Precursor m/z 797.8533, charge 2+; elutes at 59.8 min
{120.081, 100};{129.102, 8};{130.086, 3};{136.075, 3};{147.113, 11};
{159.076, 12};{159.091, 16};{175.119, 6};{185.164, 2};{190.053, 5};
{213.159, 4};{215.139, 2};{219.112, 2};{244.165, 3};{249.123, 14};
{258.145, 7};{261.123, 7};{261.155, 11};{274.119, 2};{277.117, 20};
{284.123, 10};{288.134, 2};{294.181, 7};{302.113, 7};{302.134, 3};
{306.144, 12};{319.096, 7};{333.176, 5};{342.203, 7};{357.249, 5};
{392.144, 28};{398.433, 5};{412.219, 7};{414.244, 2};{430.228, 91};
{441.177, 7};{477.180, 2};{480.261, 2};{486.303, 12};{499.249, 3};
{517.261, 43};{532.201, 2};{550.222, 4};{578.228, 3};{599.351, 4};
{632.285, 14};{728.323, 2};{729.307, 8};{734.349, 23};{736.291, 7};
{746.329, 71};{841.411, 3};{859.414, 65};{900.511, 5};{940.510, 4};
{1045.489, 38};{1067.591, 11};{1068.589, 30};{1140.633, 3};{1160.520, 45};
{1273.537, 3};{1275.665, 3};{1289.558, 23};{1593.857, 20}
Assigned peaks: 147.113 is y1 +K, 333.176 is y3 +GE, 430.228 is y4 +P, 517.261 is y5 +S, 632.285 is y6 +D, 746.329 is y7 +N, 859.414 is y8 +I, 1045.489 is y9 +W, 1160.520 is y10 +D, 1289.558 is y11 +E, 159.076 is b2 +SA, 306.144 is b3 +F, 736.291 is b6 +EDW, 129.102 is y1-H2O, 130.086 is y1-NH3, 258.145 is y2-H2O, 412.219 is y4-H2O, 499.249 is y5-H2O, 728.323 is y7-H2O, 729.307 is y7-NH3, 288.134 is b3-H2O, 532.201 is b5-H2O, 219.112 is internal-AF, 249.123 is internal-FE-CO, 274.119 is internal-DW-CO, 277.117 is internal-FE, 284.123 is internal-PGE, 302.113 is internal-DW, 392.144 is internal-FED, 120.081 is immonium F, 159.091 is immonium W
Suggested sequence: SAFEDWINDSPGEK
Chance of being right: 0.99
Modified residues: none
Molecular formula: C70H99N17O26
Backbone bonds with an ion: 11 of 13
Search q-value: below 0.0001
Source protein: Family M13 non-peptidase homologue (M13 family) (A0A3Q0KBE3)
Protein positions: 783-796
Precursor neutral mass: 1593.692 Da

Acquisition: The origin of the sample is Schistosoma mansoni. Digestion of the proteins employed trypsin. MS used: Q Exactive HF.